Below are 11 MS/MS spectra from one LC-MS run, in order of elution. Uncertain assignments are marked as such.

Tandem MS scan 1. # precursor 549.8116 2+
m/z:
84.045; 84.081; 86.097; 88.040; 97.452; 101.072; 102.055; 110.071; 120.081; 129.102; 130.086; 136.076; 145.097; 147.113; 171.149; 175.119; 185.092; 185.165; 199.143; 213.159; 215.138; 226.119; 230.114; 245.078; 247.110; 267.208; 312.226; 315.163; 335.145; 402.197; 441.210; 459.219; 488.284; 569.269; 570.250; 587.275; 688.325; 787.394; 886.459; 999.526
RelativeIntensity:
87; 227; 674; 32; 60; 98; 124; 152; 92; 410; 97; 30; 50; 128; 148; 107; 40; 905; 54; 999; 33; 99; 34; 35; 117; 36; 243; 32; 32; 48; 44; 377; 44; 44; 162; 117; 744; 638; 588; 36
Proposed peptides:
1) VLVVTQGSN[Ammonia-loss]AK (fair, 70%)
Annotation: 147.113 y1, 315.163 y3, 402.197 y4, 459.219 y5, 230.114 y5++, 587.275 y6, 688.325 y7, 787.394 y8, 886.459 y9, 213.159 b2, 312.226 b3, 129.102 y1-H2O, 130.086 y1-NH3, 441.210 y5-H2O, 569.269 y6-H2O, 570.250 y6-NH3, 185.165 a2, 171.149 internal VV-CO, 199.143 internal VV, 84.045 immonium Q-NH3, 84.081 immonium K-NH3, 86.097 immonium L/I, 101.072 immonium Q

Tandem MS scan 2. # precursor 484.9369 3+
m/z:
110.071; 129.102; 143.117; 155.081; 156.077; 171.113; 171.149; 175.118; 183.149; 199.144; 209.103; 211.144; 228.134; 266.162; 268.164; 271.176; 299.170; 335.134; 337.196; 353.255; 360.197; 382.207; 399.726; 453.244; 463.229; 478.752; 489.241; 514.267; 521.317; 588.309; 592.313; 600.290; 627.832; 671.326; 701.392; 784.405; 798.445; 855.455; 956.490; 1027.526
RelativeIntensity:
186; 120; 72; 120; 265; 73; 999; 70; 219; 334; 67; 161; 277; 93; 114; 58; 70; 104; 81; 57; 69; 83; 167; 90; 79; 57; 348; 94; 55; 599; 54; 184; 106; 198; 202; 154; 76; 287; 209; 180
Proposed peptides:
1) VVAGVATALAHKYH[Oxidation] (tentative, 40%)
Annotation: 335.134 y2, 463.229 y3, 600.290 y4, 671.326 y5, 784.405 y6, 855.455 y7, 956.490 y8, 478.752 y8++, 1027.526 y9, 514.267 y9++, 592.313 y11++, 627.832 y12++, 199.144 b2, 171.149 a2, 143.117 internal VA-CO, 171.113 internal VA, 209.103 internal AH, 228.134 internal VAG, 266.162 internal HK, 299.170 internal AGVA, 337.196 internal AHK, 110.071 immonium H

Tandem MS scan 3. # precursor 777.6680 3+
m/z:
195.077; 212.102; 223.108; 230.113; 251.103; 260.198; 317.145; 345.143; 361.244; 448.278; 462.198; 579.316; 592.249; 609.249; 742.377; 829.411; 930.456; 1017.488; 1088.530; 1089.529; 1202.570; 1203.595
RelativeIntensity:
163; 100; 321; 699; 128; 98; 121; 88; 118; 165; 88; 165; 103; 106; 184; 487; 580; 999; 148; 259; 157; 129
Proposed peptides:
1) TQSYEDSSTENASTSYMSTLK picked at isotope +1 (good, 90%)
2) TQSYEDSSTEN[Deamidated]ASTSYMSTLK (speculative, 10%)
The 1 Da shift has two readings: isotope or deamidation.
Molecular formula: C95H148N24O42S
Calculated monoisotopic mass: 2328.9904 Da
Bond coverage: 13 of 20
Species: Plasmodium berghei
Annotation (first sequence): 260.198 y2, 361.244 y3, 448.278 y4, 579.316 y5, 742.377 y6, 829.411 y7, 930.456 y8, 1017.488 y9, 1088.530 y10, 1202.570 y11, 230.113 b2, 317.145 b3, 609.249 b5, 212.102 b2-H2O, 462.198 b4-H2O, 223.108 internal SY-CO, 251.103 internal SY, 345.143 internal TEN, 1089.529 y10 isotope

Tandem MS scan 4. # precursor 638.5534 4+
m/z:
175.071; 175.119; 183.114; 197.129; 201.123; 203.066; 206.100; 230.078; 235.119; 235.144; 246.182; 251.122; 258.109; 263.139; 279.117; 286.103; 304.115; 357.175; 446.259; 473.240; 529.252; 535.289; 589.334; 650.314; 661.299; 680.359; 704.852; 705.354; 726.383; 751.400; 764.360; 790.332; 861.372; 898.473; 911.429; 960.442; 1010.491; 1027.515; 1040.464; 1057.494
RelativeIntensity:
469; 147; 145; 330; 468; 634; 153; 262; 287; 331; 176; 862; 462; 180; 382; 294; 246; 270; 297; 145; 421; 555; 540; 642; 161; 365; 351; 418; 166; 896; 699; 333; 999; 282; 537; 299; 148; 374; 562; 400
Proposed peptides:
1) SDTVASLHTEKNEVEFNN[Deamidated]GMTVK (good, 90%)
Molecular formula: C107H171N29O41S
Calculated monoisotopic mass: 2550.1908 Da
Error: -2.5 ppm
Bond coverage: 8 of 22
Annotation: 246.182 y2, 535.289 y5, 650.314 y6, 764.360 y7, 911.429 y8, 1040.464 y9, 203.066 b2, 304.115 b3, 286.103 b3-H2O, 175.071 a2

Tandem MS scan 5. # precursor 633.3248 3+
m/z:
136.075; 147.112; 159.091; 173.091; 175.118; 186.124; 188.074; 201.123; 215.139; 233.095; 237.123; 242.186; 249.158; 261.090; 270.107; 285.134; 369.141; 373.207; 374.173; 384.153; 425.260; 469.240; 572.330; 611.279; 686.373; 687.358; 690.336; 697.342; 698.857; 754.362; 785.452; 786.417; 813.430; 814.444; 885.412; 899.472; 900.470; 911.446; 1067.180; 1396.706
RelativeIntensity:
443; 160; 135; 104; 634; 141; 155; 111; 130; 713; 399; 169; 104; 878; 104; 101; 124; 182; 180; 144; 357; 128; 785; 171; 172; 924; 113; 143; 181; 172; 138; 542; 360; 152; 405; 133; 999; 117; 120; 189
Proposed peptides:
1) MELKPGDNLNVN[Deamidated]FHLR (good, 85%)
2) MELKPGDNLN[Deamidated]VNFHLR (speculative, 15%)
Same sequence; the site is what is uncertain.
Molecular formula: C83H132N24O25S
Calculated monoisotopic mass: 1896.9516 Da
Error: +0.5 ppm
Bond coverage: 10 of 15
Annotation (first sequence): 175.118 y1, 425.260 y3, 572.330 y4, 687.358 y5, 786.417 y6, 900.470 y7, 1396.706 y12, 698.857 y12++, 261.090 b2, 374.173 b3, 885.412 b8, 690.336 y12-NH3++, 233.095 a2, 242.186 internal LK, 270.107 internal PGD, 285.134 internal FH, 384.153 internal PGDN, 611.279 internal PGDNLN

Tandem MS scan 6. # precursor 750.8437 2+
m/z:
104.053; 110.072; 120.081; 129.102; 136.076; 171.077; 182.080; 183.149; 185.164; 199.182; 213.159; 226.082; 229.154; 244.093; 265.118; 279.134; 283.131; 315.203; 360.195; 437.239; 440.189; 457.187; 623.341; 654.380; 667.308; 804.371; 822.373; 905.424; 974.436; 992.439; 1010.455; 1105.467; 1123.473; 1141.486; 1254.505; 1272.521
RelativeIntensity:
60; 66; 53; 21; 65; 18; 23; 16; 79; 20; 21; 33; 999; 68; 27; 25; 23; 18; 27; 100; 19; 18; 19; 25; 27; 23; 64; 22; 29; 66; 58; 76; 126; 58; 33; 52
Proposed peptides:
1) ENVDNLHTSMMPL (good, 90%)
Molecular formula: C62H101N17O22S2
Calculated monoisotopic mass: 1499.6748 Da
Error: -1.3 ppm
Bond coverage: 5 of 12
Annotation: 229.154 y2, 360.195 y3, 244.093 b2, 822.373 b7, 1010.455 b9, 1141.486 b10, 1272.521 b11, 226.082 b2-H2O, 667.308 b6-H2O, 804.371 b7-H2O, 992.439 b9-H2O, 1123.473 b10-H2O, 1254.505 b11-H2O, 457.187 internal HTSM, 104.053 immonium M, 110.072 immonium H

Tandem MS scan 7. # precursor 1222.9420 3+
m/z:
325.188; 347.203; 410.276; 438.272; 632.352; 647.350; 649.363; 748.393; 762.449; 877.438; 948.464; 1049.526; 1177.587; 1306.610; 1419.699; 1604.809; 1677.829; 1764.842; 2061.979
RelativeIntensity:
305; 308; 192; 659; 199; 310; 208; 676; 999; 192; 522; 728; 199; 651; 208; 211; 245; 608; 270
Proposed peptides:
1) IPNIPNIPNSSGNAQSPTVSGNSIEQTAETSNVATR picked at isotope +1 (good, 90%)
Molecular formula: C151H249N47O59
Calculated monoisotopic mass: 3664.7929 Da
Bond coverage: 16 of 35
Species: Plasmodium berghei
Annotation: 347.203 y3, 647.350 y6, 748.393 y7, 877.438 y8, 948.464 y9, 1049.526 y10, 1177.587 y11, 1306.610 y12, 1419.699 y13, 1677.829 y16, 1764.842 y17, 2061.979 y20, 325.188 b3, 438.272 b4, 649.363 b6, 762.449 b7, 1604.809 b16, 632.352 b6-NH3, 410.276 a4

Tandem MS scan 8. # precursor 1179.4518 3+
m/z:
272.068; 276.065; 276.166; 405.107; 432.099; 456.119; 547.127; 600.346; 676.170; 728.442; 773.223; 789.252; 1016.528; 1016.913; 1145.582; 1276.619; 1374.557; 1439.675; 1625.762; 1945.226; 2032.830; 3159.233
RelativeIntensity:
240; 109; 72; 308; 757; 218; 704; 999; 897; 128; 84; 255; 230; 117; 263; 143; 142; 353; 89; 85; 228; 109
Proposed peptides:
1) C[Carbamidomethyl]Q[Ammonia-loss]C[Carbamidomethyl]DELC[Carbamidomethyl]TYYQSC[Carbamidomethyl]C[Carbamidomethyl]ADYMEQC[Carbamidomethyl]KPQVTR (fair, 75%)
Annotation: 276.166 y2, 600.346 y5, 728.442 y6, 1016.528 y8, 1145.582 y9, 1276.619 y10, 1439.675 y11, 2032.830 y16, 1016.913 y16++, 1374.557 y21++, 272.068 b2, 432.099 b3, 547.127 b4, 676.170 b5, 789.252 b6, 276.065 internal C[Carbamidomethyl]D, 405.107 internal C[Carbamidomethyl]DE

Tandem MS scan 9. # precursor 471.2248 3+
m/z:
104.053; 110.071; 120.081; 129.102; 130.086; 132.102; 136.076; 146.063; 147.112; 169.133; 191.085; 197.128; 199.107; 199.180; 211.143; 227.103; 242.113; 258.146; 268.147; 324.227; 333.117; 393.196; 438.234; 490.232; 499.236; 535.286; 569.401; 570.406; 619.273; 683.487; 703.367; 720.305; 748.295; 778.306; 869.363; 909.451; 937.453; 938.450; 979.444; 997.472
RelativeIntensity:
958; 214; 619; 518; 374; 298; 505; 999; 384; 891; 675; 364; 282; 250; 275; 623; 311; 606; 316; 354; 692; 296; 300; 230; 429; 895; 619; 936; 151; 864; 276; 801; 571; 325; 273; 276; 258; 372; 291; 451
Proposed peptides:
1) MSPVPDLVPGSFK plus a calcium ion in place of two protons (+37.947 Da), site not determined (tentative, 40%)
Annotation: 147.112 y1, 438.234 y4, 535.286 y5, 268.147 y5++, 997.472 y9, 499.236 y9++, 778.306 b7, 129.102 y1-H2O, 130.086 y1-NH3, 490.232 y9-H2O++, 191.085 a2, 242.113 internal PGS, 104.053 immonium M, 120.081 immonium F

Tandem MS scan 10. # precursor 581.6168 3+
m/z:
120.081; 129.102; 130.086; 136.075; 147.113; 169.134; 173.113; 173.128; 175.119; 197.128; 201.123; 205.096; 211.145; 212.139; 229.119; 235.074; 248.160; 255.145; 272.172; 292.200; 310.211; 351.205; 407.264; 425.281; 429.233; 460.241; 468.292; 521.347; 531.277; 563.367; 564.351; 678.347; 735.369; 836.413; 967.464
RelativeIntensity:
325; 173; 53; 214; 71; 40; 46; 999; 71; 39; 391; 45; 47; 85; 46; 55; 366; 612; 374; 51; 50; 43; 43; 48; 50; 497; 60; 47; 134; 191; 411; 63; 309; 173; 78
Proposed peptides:
1) SILDISM[Oxidation]MTGFAPDTK (fair, 65%)
2) SILDISMM[Oxidation]TGFAPDTK (speculative, 35%)
Same sequence; the site is what is uncertain.
Annotation (first sequence): 147.113 y1, 248.160 y2, 460.241 y4, 531.277 y5, 678.347 y6, 735.369 y7, 836.413 y8, 967.464 y9, 201.123 b2, 429.233 b4, 129.102 y1-H2O, 130.086 y1-NH3, 173.128 a2, 205.096 internal GF, 229.119 internal LD, 235.074 internal SM[Oxidation], 120.081 immonium F

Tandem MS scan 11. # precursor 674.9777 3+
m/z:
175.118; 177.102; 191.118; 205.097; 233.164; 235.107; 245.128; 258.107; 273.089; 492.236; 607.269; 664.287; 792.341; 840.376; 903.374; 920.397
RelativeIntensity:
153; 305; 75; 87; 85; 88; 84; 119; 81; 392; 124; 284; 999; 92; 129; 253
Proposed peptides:
1) GFFSFIGEAFQGAGDMWR (good, 90%)
Molecular formula: C95H127N23O25S
Calculated monoisotopic mass: 2021.9094 Da
Error: +0.9 ppm
Bond coverage: 7 of 17
Annotation: 175.118 y1, 492.236 y3, 607.269 y4, 664.287 y5, 792.341 y7, 920.397 y8, 205.097 b2, 903.374 y8-NH3, 177.102 a2, 235.107 internal FS, 258.107 internal GEA

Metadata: Protease for the digest: trypsin. These spectra were measured on Q Exactive Plus.